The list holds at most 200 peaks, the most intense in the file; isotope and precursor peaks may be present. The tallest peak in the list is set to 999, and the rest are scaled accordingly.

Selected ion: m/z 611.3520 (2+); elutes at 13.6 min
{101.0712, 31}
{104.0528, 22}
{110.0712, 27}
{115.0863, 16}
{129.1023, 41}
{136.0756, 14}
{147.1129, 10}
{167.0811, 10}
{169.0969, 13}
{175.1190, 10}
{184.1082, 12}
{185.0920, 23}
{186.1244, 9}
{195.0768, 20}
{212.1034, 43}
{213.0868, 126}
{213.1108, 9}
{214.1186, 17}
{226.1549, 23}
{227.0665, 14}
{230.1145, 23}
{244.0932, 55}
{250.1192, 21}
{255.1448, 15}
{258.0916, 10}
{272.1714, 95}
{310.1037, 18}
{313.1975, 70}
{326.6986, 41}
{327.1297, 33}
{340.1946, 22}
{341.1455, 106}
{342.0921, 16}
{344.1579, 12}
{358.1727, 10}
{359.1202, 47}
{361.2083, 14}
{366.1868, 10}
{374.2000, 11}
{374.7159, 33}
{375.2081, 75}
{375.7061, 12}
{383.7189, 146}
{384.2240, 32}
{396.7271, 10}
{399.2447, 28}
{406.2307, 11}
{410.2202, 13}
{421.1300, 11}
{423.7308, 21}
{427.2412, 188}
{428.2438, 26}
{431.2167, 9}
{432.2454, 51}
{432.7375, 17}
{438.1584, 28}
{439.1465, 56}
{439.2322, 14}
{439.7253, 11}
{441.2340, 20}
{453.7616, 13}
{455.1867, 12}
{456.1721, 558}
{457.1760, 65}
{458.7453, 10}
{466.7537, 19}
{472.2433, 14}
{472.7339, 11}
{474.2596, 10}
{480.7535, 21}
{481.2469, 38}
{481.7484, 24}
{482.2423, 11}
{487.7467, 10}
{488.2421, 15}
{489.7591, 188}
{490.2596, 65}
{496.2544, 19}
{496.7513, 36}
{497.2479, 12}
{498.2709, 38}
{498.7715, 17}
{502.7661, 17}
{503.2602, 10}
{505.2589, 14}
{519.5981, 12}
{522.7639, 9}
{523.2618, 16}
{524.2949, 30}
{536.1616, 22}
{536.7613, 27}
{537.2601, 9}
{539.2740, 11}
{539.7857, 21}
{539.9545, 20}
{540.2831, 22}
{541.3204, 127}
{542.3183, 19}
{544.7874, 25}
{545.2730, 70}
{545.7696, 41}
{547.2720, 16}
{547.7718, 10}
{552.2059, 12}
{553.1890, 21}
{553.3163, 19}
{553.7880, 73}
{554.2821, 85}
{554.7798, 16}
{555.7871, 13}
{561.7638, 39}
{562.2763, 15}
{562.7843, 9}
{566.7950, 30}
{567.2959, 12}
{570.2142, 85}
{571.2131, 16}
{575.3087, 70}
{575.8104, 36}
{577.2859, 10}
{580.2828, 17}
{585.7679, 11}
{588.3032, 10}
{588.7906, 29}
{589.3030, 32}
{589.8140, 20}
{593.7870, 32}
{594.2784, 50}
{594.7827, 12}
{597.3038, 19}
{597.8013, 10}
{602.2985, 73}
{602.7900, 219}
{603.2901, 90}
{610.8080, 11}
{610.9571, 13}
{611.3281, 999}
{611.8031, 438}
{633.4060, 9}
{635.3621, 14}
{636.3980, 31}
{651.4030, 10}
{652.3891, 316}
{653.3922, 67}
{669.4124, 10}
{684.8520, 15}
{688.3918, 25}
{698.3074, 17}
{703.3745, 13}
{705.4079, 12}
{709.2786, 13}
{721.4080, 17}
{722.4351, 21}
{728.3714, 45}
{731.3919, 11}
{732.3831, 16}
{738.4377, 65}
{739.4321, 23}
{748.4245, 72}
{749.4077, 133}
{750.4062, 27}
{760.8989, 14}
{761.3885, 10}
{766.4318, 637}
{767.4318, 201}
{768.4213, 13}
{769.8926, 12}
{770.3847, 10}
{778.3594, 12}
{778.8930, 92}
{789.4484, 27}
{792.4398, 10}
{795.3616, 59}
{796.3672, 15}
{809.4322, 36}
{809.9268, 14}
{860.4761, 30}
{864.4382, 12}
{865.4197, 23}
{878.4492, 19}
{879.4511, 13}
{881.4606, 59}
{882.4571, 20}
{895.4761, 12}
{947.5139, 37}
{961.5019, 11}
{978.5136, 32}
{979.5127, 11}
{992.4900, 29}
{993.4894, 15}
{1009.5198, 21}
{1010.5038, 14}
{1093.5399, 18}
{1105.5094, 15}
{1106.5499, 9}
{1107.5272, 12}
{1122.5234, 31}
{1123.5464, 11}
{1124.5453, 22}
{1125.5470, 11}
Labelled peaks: imm Y = 136.0756, y1 = 175.1190, y2-NH3 = 255.1448, y2 = 272.1714, y6^2+ = 361.2083, y9-NH3^2+ = 482.2423, b10^2+ = 524.2949, y6 = 721.4080
Best candidate: KIGTTYSAKPR (0.90)
Molecular formula: C54H92N16O16; Precursor mass error: +1.4 ppm; Backbone bonds with an ion: 3 of 10; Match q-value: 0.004; Order not fixed by the main ion series: K1-T5, Y6-K9

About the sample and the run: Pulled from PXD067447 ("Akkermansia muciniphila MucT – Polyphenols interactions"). Organism: Akkermansia muciniphila ATCC BAA-835. Conditions of this sample: strain: MucT (ATCC BAA-835); material: cells; medium: basal medium; treatment: vehicle control; time: 21 h. The peptides come from proteins digested with trypsin. Fragment spectra were generated by HCD and measured on Orbitrap Exploris 480.